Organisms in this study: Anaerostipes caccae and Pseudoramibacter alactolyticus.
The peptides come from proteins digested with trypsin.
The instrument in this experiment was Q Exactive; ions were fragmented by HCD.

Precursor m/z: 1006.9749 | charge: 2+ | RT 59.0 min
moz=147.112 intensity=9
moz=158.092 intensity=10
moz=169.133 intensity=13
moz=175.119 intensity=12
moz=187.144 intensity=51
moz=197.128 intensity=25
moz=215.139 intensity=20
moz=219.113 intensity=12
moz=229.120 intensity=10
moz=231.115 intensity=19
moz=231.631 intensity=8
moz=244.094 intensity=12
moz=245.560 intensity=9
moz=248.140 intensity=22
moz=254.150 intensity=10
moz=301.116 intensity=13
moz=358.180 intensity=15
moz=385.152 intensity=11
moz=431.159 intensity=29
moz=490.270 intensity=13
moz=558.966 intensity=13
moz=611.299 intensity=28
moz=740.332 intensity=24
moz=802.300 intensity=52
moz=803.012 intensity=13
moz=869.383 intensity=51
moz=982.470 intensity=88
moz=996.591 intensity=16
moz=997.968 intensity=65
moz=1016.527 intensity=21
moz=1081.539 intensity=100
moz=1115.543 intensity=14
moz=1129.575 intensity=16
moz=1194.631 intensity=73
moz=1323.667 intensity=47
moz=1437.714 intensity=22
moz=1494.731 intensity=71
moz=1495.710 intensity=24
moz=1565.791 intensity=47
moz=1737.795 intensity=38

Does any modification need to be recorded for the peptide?
No modifications to list.

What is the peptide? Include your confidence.
QFGDAGNEIVIEEFMTGR
Chance of being right: 99%

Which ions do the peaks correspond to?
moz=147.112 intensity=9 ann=?
moz=158.092 intensity=10 ann=y_1-NH3+
moz=169.133 intensity=13 ann=?
moz=175.119 intensity=12 ann=y_1+
moz=187.144 intensity=51 ann=?
moz=197.128 intensity=25 ann=?
moz=215.139 intensity=20 ann=?
moz=219.113 intensity=12 ann=?
moz=229.120 intensity=10 ann=?
moz=231.115 intensity=19 ann=?
moz=231.631 intensity=8 ann=?
moz=244.094 intensity=12 ann=NE internal
moz=245.560 intensity=9 ann=?
moz=248.140 intensity=22 ann=a_2+
moz=254.150 intensity=10 ann=?
moz=301.116 intensity=13 ann=GNE internal
moz=358.180 intensity=15 ann=?
moz=385.152 intensity=11 ann=?
moz=431.159 intensity=29 ann=b_4-NH3+
moz=490.270 intensity=13 ann=?
moz=558.966 intensity=13 ann=?
moz=611.299 intensity=28 ann=y_5+
moz=740.332 intensity=24 ann=?
moz=802.300 intensity=52 ann=b_8-NH3+
moz=803.012 intensity=13 ann=?
moz=869.383 intensity=51 ann=y_7+
moz=982.470 intensity=88 ann=y_8+
moz=996.591 intensity=16 ann=?
moz=997.968 intensity=65 ann=p-H2O++
moz=1016.527 intensity=21 ann=?
moz=1081.539 intensity=100 ann=y_9+
moz=1115.543 intensity=14 ann=?
moz=1129.575 intensity=16 ann=?
moz=1194.631 intensity=73 ann=y_10+
moz=1323.667 intensity=47 ann=y_11+
moz=1437.714 intensity=22 ann=y_12+
moz=1494.731 intensity=71 ann=y_13+
moz=1495.710 intensity=24 ann=?
moz=1565.791 intensity=47 ann=?
moz=1737.795 intensity=38 ann=?

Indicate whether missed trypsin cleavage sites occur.
Count: 0.